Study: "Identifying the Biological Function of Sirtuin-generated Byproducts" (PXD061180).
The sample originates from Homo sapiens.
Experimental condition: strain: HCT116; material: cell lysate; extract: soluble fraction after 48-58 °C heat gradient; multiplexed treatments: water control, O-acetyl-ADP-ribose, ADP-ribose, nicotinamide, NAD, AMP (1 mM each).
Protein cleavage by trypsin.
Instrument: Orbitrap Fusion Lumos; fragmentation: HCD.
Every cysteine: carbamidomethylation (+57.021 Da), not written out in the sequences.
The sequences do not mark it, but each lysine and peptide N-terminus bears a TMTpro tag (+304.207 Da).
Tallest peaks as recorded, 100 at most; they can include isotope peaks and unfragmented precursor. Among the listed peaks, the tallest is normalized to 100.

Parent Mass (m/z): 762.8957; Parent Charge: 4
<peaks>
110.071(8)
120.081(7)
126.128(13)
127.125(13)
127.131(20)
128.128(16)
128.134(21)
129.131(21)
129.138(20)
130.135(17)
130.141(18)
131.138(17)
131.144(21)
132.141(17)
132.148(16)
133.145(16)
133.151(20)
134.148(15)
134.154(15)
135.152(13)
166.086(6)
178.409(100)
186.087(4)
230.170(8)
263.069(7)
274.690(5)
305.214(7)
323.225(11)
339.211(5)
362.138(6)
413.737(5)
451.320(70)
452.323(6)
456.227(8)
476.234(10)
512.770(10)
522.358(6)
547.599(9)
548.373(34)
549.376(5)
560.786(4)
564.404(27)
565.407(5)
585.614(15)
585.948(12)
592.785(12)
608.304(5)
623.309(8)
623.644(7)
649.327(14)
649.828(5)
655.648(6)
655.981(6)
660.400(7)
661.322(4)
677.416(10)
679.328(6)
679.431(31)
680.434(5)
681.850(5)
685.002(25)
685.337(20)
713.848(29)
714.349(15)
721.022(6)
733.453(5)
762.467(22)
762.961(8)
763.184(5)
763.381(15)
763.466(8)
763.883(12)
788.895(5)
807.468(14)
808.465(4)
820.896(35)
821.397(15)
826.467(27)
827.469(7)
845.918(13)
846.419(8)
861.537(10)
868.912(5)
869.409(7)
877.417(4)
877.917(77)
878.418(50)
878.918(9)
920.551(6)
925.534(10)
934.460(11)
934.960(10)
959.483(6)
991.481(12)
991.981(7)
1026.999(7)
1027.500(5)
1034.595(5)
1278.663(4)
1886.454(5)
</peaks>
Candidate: AGGM[Oxidation]HHICIEVDNINAAVM[Oxidation]DLK
Confidence: almost certain
Formula: C117[13C]14H216N32[15N]4O40S3; Monoisotopic mass: 3047.5488 Da; Precursor mass error: +1.6 ppm; Cleavages seen: 15 of 21; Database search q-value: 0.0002; From protein: Methylmalonyl-CoA epimerase, mitochondrial (MCEE, Q96PE7); Protein positions: 117-138; Stretches of unproven order: A1-H6, V11-D12
Fragment annotation: 110.07 immonium H, 126.13 reporter ion, 127.13 reporter ion, 127.13 reporter ion, 128.13 reporter ion, 128.13 reporter ion, 129.13 reporter ion, 129.14 reporter ion, 130.14 reporter ion, 130.14 reporter ion, 131.14 reporter ion, 131.14 reporter ion, 132.14 reporter ion, 132.15 reporter ion, 133.15 reporter ion, 133.15 reporter ion, 134.15 reporter ion, 134.15 reporter ion, 135.15 reporter ion, 186.09 int. NA, 263.07 int. M[Oxidation]D, 305.21 whole tag, 362.14 int. VM[Oxidation]D, 413.74 y(4)++, 451.32 y(1), 452.32 y(1) isotope, 456.23 b(6)++, 476.23 b(10)+++, 512.77 b(7)++, 547.60 b(12)+++, 564.40 y(2), 565.41 y(2) isotope, 585.61 b(13)+++, 585.95 b(13)+++ isotope, 592.79 b(8)++, 623.31 b(14)+++, 623.64 b(14)+++ isotope, 649.33 b(9)++, 649.83 b(9)++ isotope, 661.32 b(15)+++, 679.43 y(3), 680.43 y(3) isotope, 685.00 b(16)+++, 685.34 b(16)+++ isotope, 713.85 b(10)++, 714.35 b(10)++ isotope, 762.47 y(4)-CH4SO, 820.90 b(12)++, 821.40 b(12)++ isotope, 826.47 y(4), 827.47 y(4) isotope, 861.54 y(5)-CH4SO, 868.91 b(13)-H2O++, 869.41 b(13)-NH3++, 877.92 b(13)++, 878.42 b(13)++ isotope, 878.92 b(13)++ 2nd isotope, 925.53 y(5), 934.46 b(14)++, 934.96 b(14)++ isotope, 991.48 b(15)++, 991.98 b(15)++ isotope, 1027.00 b(16)++, 1027.50 b(16)++ isotope